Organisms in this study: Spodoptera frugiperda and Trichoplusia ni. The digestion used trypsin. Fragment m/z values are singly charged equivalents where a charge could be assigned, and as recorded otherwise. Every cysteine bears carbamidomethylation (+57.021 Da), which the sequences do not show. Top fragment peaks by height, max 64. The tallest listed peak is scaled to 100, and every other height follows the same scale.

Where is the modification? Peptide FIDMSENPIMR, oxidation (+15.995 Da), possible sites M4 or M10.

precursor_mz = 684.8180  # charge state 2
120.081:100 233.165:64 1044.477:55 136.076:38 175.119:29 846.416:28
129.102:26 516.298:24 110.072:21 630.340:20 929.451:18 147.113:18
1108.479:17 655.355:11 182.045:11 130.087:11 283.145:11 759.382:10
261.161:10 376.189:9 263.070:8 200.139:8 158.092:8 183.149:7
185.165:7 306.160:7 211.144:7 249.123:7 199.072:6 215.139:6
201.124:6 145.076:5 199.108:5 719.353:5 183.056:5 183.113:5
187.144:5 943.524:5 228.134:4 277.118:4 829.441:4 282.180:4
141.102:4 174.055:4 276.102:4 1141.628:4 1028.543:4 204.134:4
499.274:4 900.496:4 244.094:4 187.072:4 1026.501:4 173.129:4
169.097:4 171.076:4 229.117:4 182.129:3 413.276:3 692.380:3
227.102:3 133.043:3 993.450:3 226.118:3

The location is M4: FIDM(ox)SENPIMR. Looking at y4 at 516.298, y5 at 630.340 and y7 at 846.416, the match is with M4, not with M10.

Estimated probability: 99%
Ions assigned:
120.081,F immonium
158.092,y1-NH3
175.119,y1
183.149,int(PI-CO)
201.124,int(ID-CO)
211.144,int(PI)
229.117,int(ID)
233.165,a2
244.094,int(EN)
261.161,b2
263.070,int(DM(ox))
306.160,y2
376.189,b3
499.274,y4-NH3
516.298,y4
630.340,y5
759.382,y6
846.416,y7
929.451,y8-CH4SO
993.450,y8
1044.477,y9-CH4SO
1108.479,y9